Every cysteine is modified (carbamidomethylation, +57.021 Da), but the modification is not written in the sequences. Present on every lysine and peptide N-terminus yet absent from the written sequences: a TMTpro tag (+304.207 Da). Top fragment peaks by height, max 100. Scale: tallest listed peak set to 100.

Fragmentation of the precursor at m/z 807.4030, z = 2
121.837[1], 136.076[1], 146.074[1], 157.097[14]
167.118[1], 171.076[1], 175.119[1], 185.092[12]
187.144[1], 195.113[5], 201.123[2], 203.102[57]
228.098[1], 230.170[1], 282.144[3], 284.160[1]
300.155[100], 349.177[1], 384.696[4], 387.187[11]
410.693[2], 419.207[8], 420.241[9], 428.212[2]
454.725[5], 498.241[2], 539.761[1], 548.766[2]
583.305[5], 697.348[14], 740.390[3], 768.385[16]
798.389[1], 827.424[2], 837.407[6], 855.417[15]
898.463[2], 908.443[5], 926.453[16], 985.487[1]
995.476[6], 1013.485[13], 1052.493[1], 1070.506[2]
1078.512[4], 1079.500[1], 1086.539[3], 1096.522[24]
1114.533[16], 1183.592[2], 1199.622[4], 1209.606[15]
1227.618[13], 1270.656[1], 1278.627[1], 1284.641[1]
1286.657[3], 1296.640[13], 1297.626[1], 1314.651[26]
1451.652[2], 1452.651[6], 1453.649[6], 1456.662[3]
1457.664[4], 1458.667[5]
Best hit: DYNASASTISPPS
Estimated confidence: 99%
Next best: n/a
Mods: only the fixed ones | Elemental formula: C63[13C]7H109N15[15N]2O26 | Mass error: +0.6 ppm | Share of listed intensity explained: 82% | Backbone bonds with an ion: 11 of 12 | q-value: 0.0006 | Source protein: Microtubule-associated protein 1B (Map1b, P14873) | Precursor neutral mass: 1612.791 Da | Termini: one end was not made by the enzyme | Order not fixed by the main ion series: P12-S13
Identified fragments: 136.076 is Imm-Y, 167.118 is int PP-CO, 185.092 is y2-H2O, 195.113 is int PP, 201.123 is int IS, 203.102 is y2, 282.144 is y3-H2O, 300.155 is y3, 387.187 is y4, 420.241 is b1, 583.305 is b2, 697.348 is b3, 740.390 is a4, 768.385 is b4, 827.424 is a5, 837.407 is b5-H2O, 855.417 is b5, 898.463 is a6, 908.443 is b6-H2O, 926.453 is b6, 985.487 is a7, 995.476 is b7-H2O, 1013.485 is b7, 1086.539 is a8, 1096.522 is b8-H2O, 1114.533 is b8, 1199.622 is a9, 1209.606 is b9-H2O, 1227.618 is b9, 1286.657 is a10, 1296.640 is b10-H2O, 1297.626 is b10-NH3, 1314.651 is b10

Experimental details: Sample: Mus musculus. Conditions of this sample: extract: streptavidin-enriched biotinylated proteins; fraction: fraction 3. Enzymatic digestion was performed using trypsin. Frag. method: HCD.